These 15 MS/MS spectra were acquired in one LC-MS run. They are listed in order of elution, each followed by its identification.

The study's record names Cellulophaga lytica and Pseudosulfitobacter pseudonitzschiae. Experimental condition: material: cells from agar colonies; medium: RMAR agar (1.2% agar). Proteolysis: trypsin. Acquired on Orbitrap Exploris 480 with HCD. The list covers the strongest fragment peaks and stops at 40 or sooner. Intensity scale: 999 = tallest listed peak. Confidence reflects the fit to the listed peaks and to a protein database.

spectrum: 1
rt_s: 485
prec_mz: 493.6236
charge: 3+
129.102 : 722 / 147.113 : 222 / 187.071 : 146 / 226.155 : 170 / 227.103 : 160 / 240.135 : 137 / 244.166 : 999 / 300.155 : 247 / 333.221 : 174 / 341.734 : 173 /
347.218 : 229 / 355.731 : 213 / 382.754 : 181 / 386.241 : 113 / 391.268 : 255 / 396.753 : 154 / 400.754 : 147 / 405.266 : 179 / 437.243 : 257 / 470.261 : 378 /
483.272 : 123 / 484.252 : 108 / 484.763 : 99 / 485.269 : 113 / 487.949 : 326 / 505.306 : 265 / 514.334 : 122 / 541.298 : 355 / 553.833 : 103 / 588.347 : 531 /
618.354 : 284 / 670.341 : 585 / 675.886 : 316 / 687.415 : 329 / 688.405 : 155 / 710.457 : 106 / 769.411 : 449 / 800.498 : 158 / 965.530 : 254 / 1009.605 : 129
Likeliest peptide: KKEKPVVEAPEPK - 99%
Monoisotopic mass: 1477.8504 Da | Explained intensity: 71% | Source protein: Ribonucleoside-diphosphate reductase (Celly_1670, F0RAT8) | Residues: 758-770
Fragment annotation: 129.102 is b2^2 | 147.113 is y1 | 226.155 is y2-18 | 227.103 is internal PE | 244.166 is y2 | 300.155 is internal VEA | 347.218 is b6-17^2 | 355.731 is b6^2 | 386.241 is b3 | 396.753 is b7-17^2 | 405.266 is b7^2 | 470.261 is y4 | 483.272 is y9^2 | 487.949 is precursor-17^3 | 505.306 is b9^2 | 514.334 is b4 | 541.298 is y5 | 553.833 is b10^2 | 618.354 is b11^2 | 670.341 is y6 | 675.886 is y12^2 | 710.457 is b6 | 769.411 is y7 | 965.530 is y9 | 1009.605 is b9

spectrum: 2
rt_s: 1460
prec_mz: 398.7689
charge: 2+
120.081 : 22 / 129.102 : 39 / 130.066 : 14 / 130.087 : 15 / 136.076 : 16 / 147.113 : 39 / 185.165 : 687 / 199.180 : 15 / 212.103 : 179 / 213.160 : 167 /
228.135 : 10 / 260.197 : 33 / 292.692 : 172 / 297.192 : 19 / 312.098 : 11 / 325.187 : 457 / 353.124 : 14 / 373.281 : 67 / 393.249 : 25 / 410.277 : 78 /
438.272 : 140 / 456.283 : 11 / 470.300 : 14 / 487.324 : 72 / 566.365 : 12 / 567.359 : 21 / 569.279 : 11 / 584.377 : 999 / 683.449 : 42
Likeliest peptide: IVPNLIK - 99%
Monoisotopic mass: 795.5218 Da | Explained intensity: 92% | Source protein: Zinc-dependent metalloprotease (Celly_0681, F0RBB3) | Residues: 587-593
Fragment annotation: 129.102 is y1-18 | 130.087 is y1-17 | 147.113 is y1 | 185.165 is a2 | 212.103 is internal PN | 213.160 is b2 | 228.135 is internal NL | 260.197 is y2 | 292.692 is y5^2 | 325.187 is internal PNL | 373.281 is y3 | 438.272 is internal PNLI | 470.300 is y4-17 | 487.324 is y4 | 584.377 is y5 | 683.449 is y6

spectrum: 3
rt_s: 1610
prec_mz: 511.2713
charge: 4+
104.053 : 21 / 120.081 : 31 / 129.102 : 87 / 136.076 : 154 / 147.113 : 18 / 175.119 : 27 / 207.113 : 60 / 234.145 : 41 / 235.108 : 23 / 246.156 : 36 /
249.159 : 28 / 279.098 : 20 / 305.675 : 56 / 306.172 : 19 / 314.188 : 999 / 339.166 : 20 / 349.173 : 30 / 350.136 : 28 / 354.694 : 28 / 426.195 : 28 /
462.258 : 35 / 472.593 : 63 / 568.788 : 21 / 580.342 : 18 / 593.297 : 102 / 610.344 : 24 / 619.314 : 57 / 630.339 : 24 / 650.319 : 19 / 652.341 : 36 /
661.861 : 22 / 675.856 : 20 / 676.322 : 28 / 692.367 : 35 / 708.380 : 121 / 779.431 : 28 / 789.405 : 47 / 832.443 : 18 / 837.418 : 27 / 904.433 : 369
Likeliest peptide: LYKAFGAKDENIVMLDSK - 90%
Monoisotopic mass: 2041.0554 Da | Explained intensity: 23% | Source protein: Malic protein NAD-binding protein (Celly_1875, F0RCK1) | Residues: 206-223
Fragment annotation: 104.053 is imm. M | 120.081 is imm. F | 129.102 is y1-18 | 136.076 is imm. Y | 147.113 is y1 | 234.145 is y2 | 249.159 is a2 | 349.173 is y3 | 462.258 is y4 | 593.297 is y5 | 619.314 is b11^2 | 675.856 is b12^2 | 692.367 is y6

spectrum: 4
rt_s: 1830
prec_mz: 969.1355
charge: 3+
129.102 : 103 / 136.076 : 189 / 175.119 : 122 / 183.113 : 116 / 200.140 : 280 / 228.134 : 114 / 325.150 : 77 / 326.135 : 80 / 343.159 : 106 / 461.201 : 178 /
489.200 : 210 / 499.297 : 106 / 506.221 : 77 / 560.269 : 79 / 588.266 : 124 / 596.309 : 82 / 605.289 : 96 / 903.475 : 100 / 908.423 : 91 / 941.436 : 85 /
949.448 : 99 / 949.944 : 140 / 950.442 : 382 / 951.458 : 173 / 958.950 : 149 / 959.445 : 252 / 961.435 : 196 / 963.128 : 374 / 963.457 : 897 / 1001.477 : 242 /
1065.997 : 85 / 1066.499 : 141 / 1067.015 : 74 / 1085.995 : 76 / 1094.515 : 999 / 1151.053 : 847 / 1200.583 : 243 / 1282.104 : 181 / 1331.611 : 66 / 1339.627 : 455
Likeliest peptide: QVDYVLGEWNQEEQEKMPERLER - 90%
Monoisotopic mass: 2904.3712 Da | Explained intensity: 72% | Source protein: Peptidyl-tRNA hydrolase (pth, F0RBH3) | Residues: 184-206
Fragment annotation: 136.076 is imm. Y | 175.119 is y1 | 200.140 is a2 | 228.134 is b2 | 325.150 is b3-18 | 326.135 is b3-17 | 343.159 is b3 | 489.200 is b4-17 | 506.221 is b4 | 588.266 is b5-17 | 605.289 is b5 | 908.423 is y14^2 | 963.128 is precursor-18^3 | 963.457 is precursor-17^3 | 1001.477 is y15^2 | 1065.997 is y16^2 | 1066.499 is y16^2+i | 1085.995 is y17-17^2 | 1094.515 is y17^2 | 1151.053 is y18^2 | 1200.583 is y19^2 | 1282.104 is y20^2 | 1339.627 is y21^2

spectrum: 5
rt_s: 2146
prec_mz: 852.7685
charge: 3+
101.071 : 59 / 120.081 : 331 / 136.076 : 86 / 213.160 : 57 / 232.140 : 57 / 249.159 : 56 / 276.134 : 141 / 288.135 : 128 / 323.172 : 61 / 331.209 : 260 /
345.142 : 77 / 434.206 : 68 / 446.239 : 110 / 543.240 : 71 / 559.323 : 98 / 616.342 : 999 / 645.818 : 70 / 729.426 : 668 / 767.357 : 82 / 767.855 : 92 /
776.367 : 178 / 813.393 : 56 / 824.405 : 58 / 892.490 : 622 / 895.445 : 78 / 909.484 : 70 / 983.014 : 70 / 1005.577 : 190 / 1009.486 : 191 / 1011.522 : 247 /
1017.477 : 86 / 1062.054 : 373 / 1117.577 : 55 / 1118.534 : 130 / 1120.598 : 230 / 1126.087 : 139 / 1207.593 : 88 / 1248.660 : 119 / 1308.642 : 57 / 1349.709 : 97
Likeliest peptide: ASFQTGFRNPTTQDLYIGLDVGR - 99%
Monoisotopic mass: 2555.2769 Da | Explained intensity: 93% | Source protein: TonB-dependent receptor (Celly_1047, F0RES1) | Residues: 626-648
Fragment annotation: 101.071 is imm. Q | 120.081 is imm. F | 136.076 is imm. Y | 232.140 is y2 | 276.134 is internal FQ | 288.135 is b3-18 | 331.209 is y3 | 345.142 is internal TQD | 434.206 is b4 | 446.239 is y4 | 543.240 is internal PTTQD | 559.323 is y5 | 616.342 is y6 | 645.818 is b12-18^2 | 729.426 is y7 | 767.357 is b14-18^2 | 767.855 is b14-17^2 | 776.367 is b14^2 | 824.405 is b15-17^2 | 892.490 is y8 | 895.445 is b8 | 909.484 is y16^2 | 983.014 is y17^2 | 1005.577 is y9 | 1009.486 is b9 | 1011.522 is y18^2 | 1062.054 is y19^2 | 1117.577 is y20-17^2 | 1120.598 is y10 | 1126.087 is y20^2 | 1207.593 is b11 | 1248.660 is y11 | 1308.642 is b12 | 1349.709 is y12

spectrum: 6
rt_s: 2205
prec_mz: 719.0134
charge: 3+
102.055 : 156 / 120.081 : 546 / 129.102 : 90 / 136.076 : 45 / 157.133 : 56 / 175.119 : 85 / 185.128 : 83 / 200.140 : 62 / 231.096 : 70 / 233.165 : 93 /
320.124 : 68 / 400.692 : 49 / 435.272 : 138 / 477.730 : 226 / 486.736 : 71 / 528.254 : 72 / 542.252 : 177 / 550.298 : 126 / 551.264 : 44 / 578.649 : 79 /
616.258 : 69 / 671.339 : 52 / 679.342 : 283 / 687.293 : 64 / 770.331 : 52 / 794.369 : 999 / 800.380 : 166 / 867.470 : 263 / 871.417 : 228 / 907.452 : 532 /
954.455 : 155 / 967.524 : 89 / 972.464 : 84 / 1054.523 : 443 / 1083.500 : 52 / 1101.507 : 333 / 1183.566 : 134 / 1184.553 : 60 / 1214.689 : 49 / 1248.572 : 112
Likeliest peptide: LAAKGDDEATEFIDEDFLR - 99%
Monoisotopic mass: 2154.0117 Da | Explained intensity: 83% | Source protein: Lysine--tRNA ligase (lysS, F0RBA9) | Residues: 438-456
Fragment annotation: 102.055 is imm. E | 120.081 is imm. F | 157.133 is a2 | 175.119 is y1 | 185.128 is b2 | 200.140 is internal AK | 231.096 is internal TE | 400.692 is b8^2 | 435.272 is y3 | 477.730 is b10-18^2 | 486.736 is b10^2 | 542.252 is b11-18^2 | 550.298 is y4 | 671.339 is b7 | 679.342 is y5 | 794.369 is y6 | 800.380 is b8 | 871.417 is b9 | 907.452 is y7 | 954.455 is b10-18 | 972.464 is b10 | 1054.523 is y8 | 1083.500 is b11-18 | 1101.507 is b11 | 1183.566 is y9 | 1248.572 is b12

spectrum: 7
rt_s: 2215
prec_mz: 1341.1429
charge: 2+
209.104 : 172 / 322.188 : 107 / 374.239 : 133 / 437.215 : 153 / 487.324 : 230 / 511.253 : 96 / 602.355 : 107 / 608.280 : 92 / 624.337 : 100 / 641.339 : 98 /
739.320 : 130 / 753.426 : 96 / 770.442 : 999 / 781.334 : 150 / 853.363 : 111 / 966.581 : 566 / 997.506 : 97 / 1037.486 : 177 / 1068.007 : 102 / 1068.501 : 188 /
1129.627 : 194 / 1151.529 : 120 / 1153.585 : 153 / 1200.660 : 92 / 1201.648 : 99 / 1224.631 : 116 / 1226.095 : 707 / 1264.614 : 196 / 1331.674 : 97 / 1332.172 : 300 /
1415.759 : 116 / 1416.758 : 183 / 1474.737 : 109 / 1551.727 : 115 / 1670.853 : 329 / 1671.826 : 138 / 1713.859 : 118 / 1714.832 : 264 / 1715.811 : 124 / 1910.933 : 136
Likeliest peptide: MVPFAGYNMPVSYAGVNIEHETVR - 90%
Monoisotopic mass: 2680.2778 Da | Explained intensity: 24% | Source protein: Aminomethyltransferase (gcvT, F0RH85) | Residues: 17-40
Fragment annotation: 641.339 is y5 | 997.506 is y8 | 1068.501 is y19^2 | 1153.585 is y10 | 1224.631 is y11 | 1226.095 is y22^2 | 1474.737 is y13 | 1670.853 is y15

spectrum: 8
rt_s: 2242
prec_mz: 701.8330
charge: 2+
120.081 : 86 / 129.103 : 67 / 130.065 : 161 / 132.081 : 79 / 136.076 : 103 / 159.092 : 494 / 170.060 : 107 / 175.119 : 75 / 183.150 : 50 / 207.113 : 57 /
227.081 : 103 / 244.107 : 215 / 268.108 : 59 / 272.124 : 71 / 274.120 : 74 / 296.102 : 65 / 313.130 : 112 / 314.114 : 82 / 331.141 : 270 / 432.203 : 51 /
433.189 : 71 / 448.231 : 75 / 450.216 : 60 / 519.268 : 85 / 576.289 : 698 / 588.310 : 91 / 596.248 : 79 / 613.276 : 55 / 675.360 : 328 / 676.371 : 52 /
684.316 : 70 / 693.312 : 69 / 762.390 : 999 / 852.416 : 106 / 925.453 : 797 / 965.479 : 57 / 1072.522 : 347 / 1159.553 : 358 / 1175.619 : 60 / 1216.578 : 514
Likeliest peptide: WGSFYSVGASWR - 99%
Monoisotopic mass: 1401.6466 Da | Explained intensity: 77% | Source protein: TonB-dependent receptor plug (Celly_0671, F0RBA3) | Residues: 640-651
Fragment annotation: 120.081 is imm. F | 136.076 is imm. Y | 159.092 is imm. W | 175.119 is y1 | 244.107 is b2 | 274.120 is internal SW | 313.130 is b3-18 | 331.141 is b3 | 448.231 is y3 | 519.268 is y4 | 576.289 is y5 | 675.360 is y6 | 693.312 is precursor-17^2 | 762.390 is y7 | 925.453 is y8 | 1072.522 is y9 | 1159.553 is y10 | 1216.578 is y11

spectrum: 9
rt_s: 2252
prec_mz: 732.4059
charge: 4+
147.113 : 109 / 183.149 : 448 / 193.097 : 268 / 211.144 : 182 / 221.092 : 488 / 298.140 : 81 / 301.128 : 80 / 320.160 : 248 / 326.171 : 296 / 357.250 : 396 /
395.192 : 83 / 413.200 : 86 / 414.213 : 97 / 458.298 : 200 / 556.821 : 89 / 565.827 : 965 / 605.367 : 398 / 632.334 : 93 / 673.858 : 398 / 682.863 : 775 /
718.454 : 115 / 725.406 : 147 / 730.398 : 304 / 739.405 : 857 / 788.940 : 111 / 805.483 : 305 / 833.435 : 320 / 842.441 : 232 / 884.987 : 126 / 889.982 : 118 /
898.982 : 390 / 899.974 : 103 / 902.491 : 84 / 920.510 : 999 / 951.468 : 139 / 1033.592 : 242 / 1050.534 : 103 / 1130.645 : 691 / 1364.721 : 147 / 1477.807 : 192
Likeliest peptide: GYVPAEENKKPGAAIGTIPIDSIFTPIK - 90%
Monoisotopic mass: 2925.5852 Da | Explained intensity: 67% | Source protein: DNA-directed RNA polymerase subunit alpha (rpoA, F0RF18) | Residues: 151-178
Fragment annotation: 147.113 is y1 | 183.149 is internal IP-28 | 193.097 is a2 | 211.144 is internal IP | 221.092 is b2 | 298.140 is internal PAE | 320.160 is b3 | 326.171 is internal PID | 357.250 is y3 | 413.200 is internal PIDS | 458.298 is y4 | 556.821 is y10-18^2 | 565.827 is y10^2 | 605.367 is y5 | 718.454 is y6 | 805.483 is y7 | 833.435 is b17-18^2 | 842.441 is b17^2 | 889.982 is b18-18^2 | 898.982 is b18^2 | 902.491 is y8-18 | 920.510 is y8 | 1033.592 is y9 | 1130.645 is y10

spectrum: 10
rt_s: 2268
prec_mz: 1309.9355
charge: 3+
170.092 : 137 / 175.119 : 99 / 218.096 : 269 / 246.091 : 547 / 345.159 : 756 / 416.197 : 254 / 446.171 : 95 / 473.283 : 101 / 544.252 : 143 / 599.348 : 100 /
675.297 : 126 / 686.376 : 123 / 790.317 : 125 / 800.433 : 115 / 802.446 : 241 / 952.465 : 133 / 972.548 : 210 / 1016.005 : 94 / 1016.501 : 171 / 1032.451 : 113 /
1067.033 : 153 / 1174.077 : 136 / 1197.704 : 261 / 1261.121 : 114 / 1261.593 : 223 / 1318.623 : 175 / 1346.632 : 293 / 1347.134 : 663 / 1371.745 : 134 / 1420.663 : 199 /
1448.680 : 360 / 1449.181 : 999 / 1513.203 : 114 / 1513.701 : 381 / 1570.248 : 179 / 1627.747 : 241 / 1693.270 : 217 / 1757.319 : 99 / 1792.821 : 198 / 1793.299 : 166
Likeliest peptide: NMVAQMDLEGFGNC[+71.0371]TNTGAC[+71.0371]EVEC[+71.0371]PKGISLENIAR - 90%
Source protein: Ferredoxin (Celly_1408, F0RHX1) | Residues: 202-236
Fragment annotation: 175.119 is y1 | 218.096 is a2 | 246.091 is b2 | 345.159 is b3 | 416.197 is b4 | 446.171 is internal AQMD | 473.283 is y4 | 544.252 is b5 | 599.348 is y11^2 | 675.297 is b6 | 686.376 is y12^2 | 790.317 is b7 | 800.433 is y14^2 | 802.446 is y7 | 972.548 is y9 | 1016.005 is y18^2 | 1016.501 is y18^2+i | 1032.451 is b9 | 1174.077 is y21^2 | 1197.704 is y11 | 1346.632 is y24^2 | 1347.134 is y24^2+i | 1371.745 is y12 | 1448.680 is y26^2 | 1449.181 is y26^2+i | 1513.203 is y27^2 | 1513.701 is y27^2+i

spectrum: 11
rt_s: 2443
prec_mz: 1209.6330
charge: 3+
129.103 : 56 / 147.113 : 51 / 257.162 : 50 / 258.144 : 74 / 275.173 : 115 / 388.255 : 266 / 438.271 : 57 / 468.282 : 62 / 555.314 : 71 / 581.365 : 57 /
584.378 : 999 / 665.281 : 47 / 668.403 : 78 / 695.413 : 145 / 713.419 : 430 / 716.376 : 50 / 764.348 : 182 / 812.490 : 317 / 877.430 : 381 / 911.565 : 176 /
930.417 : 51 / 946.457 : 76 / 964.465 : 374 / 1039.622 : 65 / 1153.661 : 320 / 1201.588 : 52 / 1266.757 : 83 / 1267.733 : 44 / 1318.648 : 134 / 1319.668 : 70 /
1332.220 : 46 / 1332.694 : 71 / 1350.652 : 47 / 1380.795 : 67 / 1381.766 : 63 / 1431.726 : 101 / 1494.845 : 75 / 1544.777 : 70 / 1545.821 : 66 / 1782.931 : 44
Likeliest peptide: YKDEEVISPGTVIISAAANC[+71.0371]NNINQVVEPVLQK - 90%
Source protein: Phosphoribosylformylglycinamidine synthase (purL, F0RIM6) | Residues: 743-775
Fragment annotation: 129.103 is y1-18 | 147.113 is y1 | 257.162 is y2-18 | 258.144 is y2-17 | 275.173 is y2 | 388.255 is y3 | 438.271 is internal PVLQ | 468.282 is internal PGTVI | 581.365 is internal PGTVII | 584.378 is y5 | 665.281 is b5 | 695.413 is y6-18 | 713.419 is y6 | 716.376 is b13^2 | 764.348 is b6 | 812.490 is y7 | 877.430 is b7 | 911.565 is y8 | 946.457 is b8-18 | 964.465 is b8 | 1039.622 is y9 | 1153.661 is y10 | 1201.588 is b11-18 | 1266.757 is y11 | 1318.648 is b12 | 1332.220 is y25^2 | 1380.795 is y12 | 1431.726 is b13 | 1494.845 is y13 | 1782.931 is y15

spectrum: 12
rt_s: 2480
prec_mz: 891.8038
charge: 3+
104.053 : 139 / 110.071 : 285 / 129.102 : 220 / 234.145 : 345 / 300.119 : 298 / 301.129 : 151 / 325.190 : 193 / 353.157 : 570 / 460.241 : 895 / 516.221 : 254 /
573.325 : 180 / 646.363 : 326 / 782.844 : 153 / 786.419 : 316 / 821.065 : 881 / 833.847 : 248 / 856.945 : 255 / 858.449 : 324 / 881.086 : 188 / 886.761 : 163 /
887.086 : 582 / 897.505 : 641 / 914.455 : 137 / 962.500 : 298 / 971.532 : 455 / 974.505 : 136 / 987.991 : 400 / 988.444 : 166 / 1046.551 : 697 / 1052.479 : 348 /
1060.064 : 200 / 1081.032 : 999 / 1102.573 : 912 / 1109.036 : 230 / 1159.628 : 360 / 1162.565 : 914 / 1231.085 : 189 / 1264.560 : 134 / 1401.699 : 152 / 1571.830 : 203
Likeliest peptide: RIQFTPDLMPSDILGSEILDEKR - 90%
Monoisotopic mass: 2672.3844 Da | Explained intensity: 28% | Source protein: ATPase associated with various cellular activities AAA_3 (Celly_0467, F0R9I0) | Residues: 72-94
Fragment annotation: 104.053 is imm. M | 300.119 is internal PSD | 646.363 is b5 | 786.419 is y14^2 | 858.449 is b7 | 971.532 is b8 | 1046.551 is y9 | 1102.573 is b9 | 1159.628 is y10 | 1571.830 is y14
Likely interfering peptide: TNHYWFDMNRDWLPVQLPESK (3+), giving 234.145 is y2 | 353.157 is b3 | 460.241 is y4 | 516.221 is b4 | 573.325 is y5 | 897.505 is y8

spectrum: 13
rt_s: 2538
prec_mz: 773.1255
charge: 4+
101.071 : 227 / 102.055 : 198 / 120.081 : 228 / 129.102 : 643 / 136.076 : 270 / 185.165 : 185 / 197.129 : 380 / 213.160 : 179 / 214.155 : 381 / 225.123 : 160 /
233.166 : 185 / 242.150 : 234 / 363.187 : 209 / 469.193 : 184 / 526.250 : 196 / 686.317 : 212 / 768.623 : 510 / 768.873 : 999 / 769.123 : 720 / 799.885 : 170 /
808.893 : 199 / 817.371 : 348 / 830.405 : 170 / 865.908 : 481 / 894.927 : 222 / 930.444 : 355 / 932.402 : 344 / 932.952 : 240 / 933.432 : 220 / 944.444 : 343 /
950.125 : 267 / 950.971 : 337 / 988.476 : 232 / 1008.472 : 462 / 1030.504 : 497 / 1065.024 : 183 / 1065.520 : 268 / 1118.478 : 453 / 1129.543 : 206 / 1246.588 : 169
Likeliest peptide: QLEDFAKELDGIDQLQKWDGAYYSEK - 90%
Monoisotopic mass: 3088.4666 Da | Explained intensity: 79% | Source protein: Oligopeptidase A (Celly_2107, F0REF3) | Residues: 310-335
Fragment annotation: 101.071 is a1 | 102.055 is imm. E | 120.081 is imm. F | 129.102 is y1-18 | 136.076 is imm. Y | 214.155 is a2 | 225.123 is b2-17 | 242.150 is b2 | 363.187 is y3 | 469.193 is b4-17 | 526.250 is y4 | 686.317 is b6-18 | 768.623 is precursor-18^4 | 768.873 is precursor-17^4 | 769.123 is precursor-17^4+i | 799.885 is y13-17^2 | 817.371 is y7 | 865.908 is y14^2 | 932.402 is y8 | 944.444 is b8-17 | 950.125 is y24^3 | 950.971 is y16^2 | 1008.472 is y17^2 | 1030.504 is precursor^3 | 1065.024 is y18^2 | 1065.520 is y18^2+i | 1118.478 is y9 | 1129.543 is y19^2 | 1246.588 is b11

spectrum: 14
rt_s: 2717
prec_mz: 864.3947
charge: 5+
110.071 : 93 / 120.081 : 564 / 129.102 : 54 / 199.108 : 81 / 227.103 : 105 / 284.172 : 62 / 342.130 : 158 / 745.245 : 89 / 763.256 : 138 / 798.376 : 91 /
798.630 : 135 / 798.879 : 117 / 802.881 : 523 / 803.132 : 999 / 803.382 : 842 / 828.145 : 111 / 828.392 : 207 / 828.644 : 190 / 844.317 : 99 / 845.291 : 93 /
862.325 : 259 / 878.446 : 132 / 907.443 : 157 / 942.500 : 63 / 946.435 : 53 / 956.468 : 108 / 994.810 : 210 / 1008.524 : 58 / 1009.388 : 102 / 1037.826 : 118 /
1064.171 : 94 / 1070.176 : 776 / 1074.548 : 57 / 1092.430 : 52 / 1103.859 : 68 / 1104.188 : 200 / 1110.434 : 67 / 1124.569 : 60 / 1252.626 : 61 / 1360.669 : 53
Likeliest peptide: ETNC[+71.0371]EDVFTPEDFSEEQTMMKEAVAEFNEREIIAHK - 90%
Source protein: Butyryl-CoA dehydrogenase (Celly_2543, F0RIL6) | Residues: 18-53
Fragment annotation: 110.071 is imm. H | 120.081 is imm. F | 129.102 is y1-18 | 199.108 is internal TP | 227.103 is internal PE | 284.172 is y2 | 342.130 is internal PED | 745.245 is b6-18 | 763.256 is b6 | 844.317 is b7-18 | 845.291 is b7-17 | 862.325 is b7 | 878.446 is y15^2 | 907.443 is y23^3 | 942.500 is y16^2 | 956.468 is y24^3 | 994.810 is y25^3 | 1009.388 is b8 | 1037.826 is y26^3 | 1070.176 is y27^3 | 1092.430 is b9-18 | 1103.859 is y28^3 | 1104.188 is y28^3+i | 1110.434 is b9 | 1252.626 is y21^2 | 1360.669 is y23^2

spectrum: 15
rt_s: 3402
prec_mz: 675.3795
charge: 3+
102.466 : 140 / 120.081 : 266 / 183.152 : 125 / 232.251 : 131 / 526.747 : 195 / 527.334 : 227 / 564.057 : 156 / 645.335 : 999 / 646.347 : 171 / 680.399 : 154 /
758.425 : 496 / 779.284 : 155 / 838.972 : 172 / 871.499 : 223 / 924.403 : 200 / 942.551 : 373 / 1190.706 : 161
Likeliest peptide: EGLPVLAMASIAIIGVNEAR - 90%
Monoisotopic mass: 2023.1136 Da | Explained intensity: 52% | Source protein: Arginase/agmatinase/formiminoglutamase (Celly_0760, F0RCB5) | Residues: 36-55
Fragment annotation: 645.335 is y6 | 680.399 is b7 | 758.425 is y7 | 871.499 is y8 | 942.551 is y9